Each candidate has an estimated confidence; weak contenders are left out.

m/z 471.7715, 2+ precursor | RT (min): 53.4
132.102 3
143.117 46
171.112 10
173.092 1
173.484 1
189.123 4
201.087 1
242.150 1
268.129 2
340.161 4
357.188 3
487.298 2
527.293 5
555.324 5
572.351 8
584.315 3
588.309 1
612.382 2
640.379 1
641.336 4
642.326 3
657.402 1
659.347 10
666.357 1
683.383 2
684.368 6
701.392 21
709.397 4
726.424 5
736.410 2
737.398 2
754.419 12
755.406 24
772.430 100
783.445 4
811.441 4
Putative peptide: GLAERLNGL, 0.99
Modified residues: none
Molecular formula: C40H71N13O13
Calculated mass: 941.5294 Da
Error: -1.0 ppm
Bond coverage: 7 of 8
Protein's organism: Homo sapiens
Peak identities:
  132.10 y1+
  143.12 a2+
  171.11 b2+
  173.09 AE-CO internal
  189.12 y2+
  201.09 AE internal
  242.15 b3+
  357.19 AER internal
  527.29 b5+
  555.32 y5-NH3+
  572.35 y5+
  612.38 a6+
  640.38 b6+
  683.38 y6-H2O+
  684.37 y6-NH3+
  701.39 y6+
  726.42 a7+
  736.41 b7-H2O+
  737.40 b7-NH3+
  754.42 b7+
  755.41 y7-NH3+
  772.43 y7+
  783.45 a8+
  811.44 b8+

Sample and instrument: Species sampled: Homo sapiens. No protease digestion was performed before the peptides were measured. Instrument for these spectra: Orbitrap Fusion.